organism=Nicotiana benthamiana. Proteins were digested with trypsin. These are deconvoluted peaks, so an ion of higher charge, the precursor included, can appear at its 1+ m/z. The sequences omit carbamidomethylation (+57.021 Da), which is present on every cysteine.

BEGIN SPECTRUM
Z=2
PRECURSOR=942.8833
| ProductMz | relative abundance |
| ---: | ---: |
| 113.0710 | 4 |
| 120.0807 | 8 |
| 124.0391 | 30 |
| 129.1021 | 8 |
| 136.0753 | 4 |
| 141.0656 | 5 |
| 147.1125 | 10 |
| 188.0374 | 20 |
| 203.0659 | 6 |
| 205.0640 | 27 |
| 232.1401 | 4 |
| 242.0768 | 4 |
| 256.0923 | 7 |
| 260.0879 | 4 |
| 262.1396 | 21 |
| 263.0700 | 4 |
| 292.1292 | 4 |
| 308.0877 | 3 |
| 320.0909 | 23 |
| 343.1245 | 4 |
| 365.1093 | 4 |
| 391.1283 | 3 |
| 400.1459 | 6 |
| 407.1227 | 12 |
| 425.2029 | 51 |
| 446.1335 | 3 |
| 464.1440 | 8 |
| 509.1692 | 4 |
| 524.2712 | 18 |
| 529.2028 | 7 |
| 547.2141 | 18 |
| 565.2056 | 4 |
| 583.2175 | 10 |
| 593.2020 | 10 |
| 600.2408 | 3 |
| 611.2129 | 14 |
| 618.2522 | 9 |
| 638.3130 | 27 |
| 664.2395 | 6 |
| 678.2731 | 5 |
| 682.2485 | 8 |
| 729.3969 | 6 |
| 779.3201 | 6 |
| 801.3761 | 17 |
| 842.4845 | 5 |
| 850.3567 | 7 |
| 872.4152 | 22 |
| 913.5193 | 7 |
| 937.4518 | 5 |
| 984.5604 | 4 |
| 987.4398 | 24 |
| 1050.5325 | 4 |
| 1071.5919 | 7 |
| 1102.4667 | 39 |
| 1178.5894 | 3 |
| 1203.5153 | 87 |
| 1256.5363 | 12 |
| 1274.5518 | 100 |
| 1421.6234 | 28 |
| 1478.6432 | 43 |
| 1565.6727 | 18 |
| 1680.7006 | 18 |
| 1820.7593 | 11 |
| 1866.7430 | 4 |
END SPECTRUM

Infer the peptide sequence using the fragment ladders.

A precursor at m/z 942.8833 with charge 2+ means a neutral mass of 1883.752 Da.

The y series goes from the C-terminus, and its starting value is water plus a proton (19.018):
y1 147.1125: +128.0947 = K
y2 262.1396: +115.0271 = D
y3 425.2029: +163.0633 = Y
y4 524.2712: +99.0683 = V
y5 638.3130: +114.0418 = N
y6 801.3761: +163.0631 = Y
y7 872.4152: +71.0391 = A
y8 987.4398: +115.0246 = D
y9 1102.4667: +115.0269 = D
y10 1203.5153: +101.0486 = T
y11 1274.5518: +71.0365 = A
y12 1421.6234: +147.0716 = F
y13 1478.6432: +57.0198 = G
y14 1565.6727: +87.0295 = S
y15 1680.7006: +115.0279 = D
Subtracting the last y ion from MH+: 204.06 = a gap, perhaps G + M(+15.99)

b ladder, starting at 1.007 for a proton, read from the N-terminus:
b2 205.0640: +204.0567 = a gap, perhaps G + M(+15.99)
b3 320.0909: +115.0269 = D
b4 407.1227: +87.0318 = S
b5 464.1440: +57.0213 = G
b6 611.2129: +147.0689 = F
b7 682.2485: +71.0356 = A

Result: <gap 204.0567>DSGFATDDAYNVYDK, incomplete where a mass is shown.

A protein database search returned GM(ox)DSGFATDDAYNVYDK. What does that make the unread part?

GM(ox) weighs 204.057, for the gap of 204.0567.
The peptide's calculated mass is 1883.752 Da.

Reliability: 99%
Peaks accounted for: 120.08: immonium F, 129.10: y1-H2O, 136.08: immonium Y, 141.07: b2-CH4SO, 147.11: y1, 203.07: internal DS, 205.06: b2, 242.08: internal DSG-H2O, 256.09: b3-CH4SO, 260.09: internal DSG, 262.14: y2, 263.07: internal M(ox)D, 292.13: internal SGF, 320.09: b3, 343.12: b4-CH4SO, 400.15: b5-CH4SO, 407.12: b4, 425.20: y3, 446.13: b5-H2O, 464.14: b5, 524.27: y4, 547.21: b6-CH4SO, 583.22: a6, 593.20: b6-H2O, 611.21: b6, 618.25: b7-CH4SO, 638.31: y5, 664.24: b7-H2O, 682.25: b7, 801.38: y6, 872.42: y7, 987.44: y8, 1102.47: y9, 1203.52: y10, 1256.54: y11-H2O, 1274.55: y11, 1421.62: y12, 1478.64: y13, 1565.67: y14, 1680.70: y15